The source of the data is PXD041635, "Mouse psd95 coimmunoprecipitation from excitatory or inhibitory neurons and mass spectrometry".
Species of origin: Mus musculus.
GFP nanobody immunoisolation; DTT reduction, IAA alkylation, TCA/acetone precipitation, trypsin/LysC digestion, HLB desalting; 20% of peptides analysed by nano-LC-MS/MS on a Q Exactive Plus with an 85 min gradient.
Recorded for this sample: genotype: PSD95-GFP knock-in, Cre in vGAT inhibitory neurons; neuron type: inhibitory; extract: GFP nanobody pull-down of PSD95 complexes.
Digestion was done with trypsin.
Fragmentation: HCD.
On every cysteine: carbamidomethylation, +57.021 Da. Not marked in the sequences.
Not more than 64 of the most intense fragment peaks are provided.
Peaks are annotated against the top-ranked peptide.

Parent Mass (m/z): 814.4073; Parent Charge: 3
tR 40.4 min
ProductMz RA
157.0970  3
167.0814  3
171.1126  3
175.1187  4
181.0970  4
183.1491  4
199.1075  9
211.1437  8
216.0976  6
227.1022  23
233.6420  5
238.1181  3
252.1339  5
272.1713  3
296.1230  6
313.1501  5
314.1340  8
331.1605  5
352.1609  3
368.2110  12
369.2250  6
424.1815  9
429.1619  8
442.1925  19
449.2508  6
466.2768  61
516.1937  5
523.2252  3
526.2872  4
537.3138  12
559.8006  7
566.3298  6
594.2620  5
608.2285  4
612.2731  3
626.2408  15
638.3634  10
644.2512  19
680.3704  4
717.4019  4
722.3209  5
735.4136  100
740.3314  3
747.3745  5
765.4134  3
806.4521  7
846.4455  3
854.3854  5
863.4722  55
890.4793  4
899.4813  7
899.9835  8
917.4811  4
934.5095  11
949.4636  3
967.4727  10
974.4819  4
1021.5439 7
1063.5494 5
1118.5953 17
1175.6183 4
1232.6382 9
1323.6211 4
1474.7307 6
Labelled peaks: 175.1187 y1; 272.1713 y2; 369.2250 y3; 466.2768 y4; 233.6420 y4^2+; 537.3138 y5; 638.3634 y6; 735.4136 y7; 368.2110 y7^2+; 806.4521 y8; 863.4722 y9; 934.5095 y10; 1021.5439 y11; 1118.5953 y12; 559.8006 y12^2+; 1175.6183 y13; 1232.6382 y14; 1474.7307 y18; 899.4813 y21^2+; 429.1619 b4; 516.1937 b5; 644.2512 b6; 854.3854 b8; 967.4727 b9; 1323.6211 b15; 449.2508 y4-NH3; 717.4019 y7-H2O; 846.4455 y9-NH3; 917.4811 y10-NH3; 890.4793 y21-H2O^2+; 626.2408 b6-H2O; 949.4636 b9-H2O; 171.1126 LG internal; 181.0970 PT-H2O internal; 183.1491 PL-CO internal; 199.1075 PT internal; 211.1437 PL internal; 216.0976 SQ internal; 227.1022 PE internal; 296.1230 PES-H2O internal; 313.1501 SQP internal; 314.1340 PES internal; 442.1925 PESQ internal; 899.9835 y21^2+ M+1
Peptide: SDPESQPLLGGGAGGPSAGAPTAPPPR, 99%
PTMs: none
Chemical formula: C104H165N31O37
Precursor error: +0.7 ppm
Explained intensity: 87%
Backbone bonds with an ion: 19 of 26
Protein: Glutamate receptor ionotropic, NMDA 2D (Grin2d, Q03391)
Organism: Mus musculus
Residues whose order the peaks leave open: S1-E4, P7-L8, G10-A13